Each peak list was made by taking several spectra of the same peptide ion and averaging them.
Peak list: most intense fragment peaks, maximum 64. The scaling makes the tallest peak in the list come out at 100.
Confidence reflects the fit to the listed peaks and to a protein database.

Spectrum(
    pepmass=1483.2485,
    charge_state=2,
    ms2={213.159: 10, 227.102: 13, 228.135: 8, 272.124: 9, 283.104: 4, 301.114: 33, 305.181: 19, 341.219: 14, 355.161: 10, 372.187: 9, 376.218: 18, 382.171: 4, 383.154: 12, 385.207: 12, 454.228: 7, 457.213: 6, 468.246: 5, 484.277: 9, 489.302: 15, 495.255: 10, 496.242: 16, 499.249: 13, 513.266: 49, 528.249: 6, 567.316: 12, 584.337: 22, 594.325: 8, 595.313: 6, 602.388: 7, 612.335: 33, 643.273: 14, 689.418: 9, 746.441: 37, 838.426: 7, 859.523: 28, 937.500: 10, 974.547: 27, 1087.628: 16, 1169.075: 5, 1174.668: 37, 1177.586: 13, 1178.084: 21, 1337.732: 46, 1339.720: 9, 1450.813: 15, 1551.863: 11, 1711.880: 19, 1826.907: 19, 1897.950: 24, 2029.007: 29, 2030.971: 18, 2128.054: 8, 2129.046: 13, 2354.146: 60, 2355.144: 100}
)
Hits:
1. IVQGDVPEVMADC(cam)TIYSLDIGSLLAGTK (prob. 99%)
Theoretical neutral mass: 2964.4824 Da | Explained intensity: 87% | Protein: ATP-dependent Clp protease ATP-binding subunit ClpA (clpA, P0ABH9) | Position in protein: 231-258 | Taxon: Escherichia coli
Peak assignments:
| m/z | ion |
|---|---|
| 213.159 | b2 |
| 227.102 | internal PE |
| 228.135 | internal VQ |
| 272.124 | internal GDV |
| 301.114 | internal QGD |
| 305.181 | y3 |
| 341.219 | b3 |
| 376.218 | y4 |
| 457.213 | internal PEVM |
| 489.302 | y5 |
| 495.255 | b5-H2O |
| 496.242 | b5-NH3 |
| 513.266 | b5 |
| 528.249 | internal PEVMA |
| 584.337 | a6 |
| 594.325 | b6-H2O |
| 595.313 | b6-NH3 |
| 602.388 | y6 |
| 612.335 | b6 |
| 643.273 | internal PEVMAD |
| 689.418 | y7 |
| 746.441 | y8 |
| 838.426 | b8 |
| 859.523 | y9 |
| 937.500 | b9 |
| 974.547 | y10 |
| 1087.628 | y11 |
| 1169.075 | y22-NH3++ |
| 1174.668 | y12 |
| 1177.586 | y22++ |
| 1178.084 | y22++ iso1 |
| 1337.732 | y13 |
| 1450.813 | y14 |
| 1551.863 | y15 |
| 1711.880 | y16 |
| 1826.907 | y17 |
| 1897.950 | y18 |
| 2029.007 | y19 |
| 2128.054 | y20 |
| 2129.046 | y20 iso1 |
| 2354.146 | y22 |
| 2355.144 | y22 iso1 |

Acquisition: The sample under study is from Escherichia coli. Peptides were fragmented with HCD.